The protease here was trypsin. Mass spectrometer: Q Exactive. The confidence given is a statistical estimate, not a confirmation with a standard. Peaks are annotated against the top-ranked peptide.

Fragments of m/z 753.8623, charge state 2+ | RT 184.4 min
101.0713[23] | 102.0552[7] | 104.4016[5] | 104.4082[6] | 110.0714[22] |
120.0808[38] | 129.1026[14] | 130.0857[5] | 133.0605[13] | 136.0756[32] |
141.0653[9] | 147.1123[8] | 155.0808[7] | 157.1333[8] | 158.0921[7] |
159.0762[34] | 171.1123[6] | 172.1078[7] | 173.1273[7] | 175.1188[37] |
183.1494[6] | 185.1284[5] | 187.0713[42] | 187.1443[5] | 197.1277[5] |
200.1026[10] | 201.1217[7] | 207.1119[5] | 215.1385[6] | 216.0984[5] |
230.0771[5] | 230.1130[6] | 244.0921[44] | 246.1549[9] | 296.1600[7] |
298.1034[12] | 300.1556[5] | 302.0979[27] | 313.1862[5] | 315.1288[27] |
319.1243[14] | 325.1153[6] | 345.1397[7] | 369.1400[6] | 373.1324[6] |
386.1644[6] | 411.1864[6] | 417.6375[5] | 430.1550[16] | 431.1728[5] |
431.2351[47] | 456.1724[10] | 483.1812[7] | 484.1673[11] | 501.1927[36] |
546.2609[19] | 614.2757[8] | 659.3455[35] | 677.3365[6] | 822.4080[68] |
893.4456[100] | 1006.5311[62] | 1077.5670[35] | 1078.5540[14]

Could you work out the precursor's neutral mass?
Multiplying (m/z − 1.00728) by 2 gives a neutral mass of 1505.710 Da.

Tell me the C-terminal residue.
Arginine, R.

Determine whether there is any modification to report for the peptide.
No reportable modification.

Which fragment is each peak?
893.4456 is y8, 822.4080 is y7, 1006.5311 is y9, 431.2351 is y4, 244.0921 is internal-DQ, 187.0713 is b2, 175.1188 is y1, 501.1927 is b5, 659.3455 is y6, 1077.5670 is y10, 159.0762 is a2, 136.0756 is imm Y, 302.0979 is b3, 315.1288 is internal-ADQ, 101.0713 is imm Q, 546.2609 is y5, 430.1550 is b4, 484.1673 is b5-NH3, 200.1026 is internal-QA, 246.1549 is y2, 614.2757 is b6, 157.1333 is internal-AL-CO, 483.1812 is b5-H2O, 158.0921 is y1-NH3, 172.1078 is internal-QA-CO, 386.1644 is internal-ADQA, 313.1862 is internal-QAL, 185.1284 is internal-AL, 230.0771 is internal-DN, 216.0984 is internal-DQ-CO

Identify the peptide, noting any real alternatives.
DADQALAYLDNAAR, confident

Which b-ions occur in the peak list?
b2, b3, b4, b5 and b6.

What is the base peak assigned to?
Peak m/z 893.4456 -> y8: the last 8 residues (AYLDNAAR), charge 1+.